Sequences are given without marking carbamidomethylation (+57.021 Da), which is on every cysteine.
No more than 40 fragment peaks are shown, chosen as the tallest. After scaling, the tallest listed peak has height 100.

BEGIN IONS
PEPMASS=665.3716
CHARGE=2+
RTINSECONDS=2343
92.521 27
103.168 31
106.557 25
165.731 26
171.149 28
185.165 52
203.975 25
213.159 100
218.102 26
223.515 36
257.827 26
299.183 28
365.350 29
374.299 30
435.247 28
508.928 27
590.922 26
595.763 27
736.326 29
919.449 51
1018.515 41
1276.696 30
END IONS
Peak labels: 919.449 y8, 1018.515 y9 +V, 213.159 b2 +IV, 185.165 a2
Hits:
1. IVVVNESSQNIK	90%
Modifications: none
Error: -1.0 ppm
Cleavages seen: 3 of 11
Protein: Endoribonuclease LACTB2 (LACTB2, A0A671Z1S3)
Protein positions: 271-282
Precursor neutral mass: 1328.729 Da
Stretches of unproven order: I1-V2, N5-K12

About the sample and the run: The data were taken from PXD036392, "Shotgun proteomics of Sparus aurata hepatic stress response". The sample was taken from Sparus aurata. The sample: material: liver; trial: overcrowding; time: 54 days. Protein cleavage by trypsin. These spectra were measured on Q Exactive.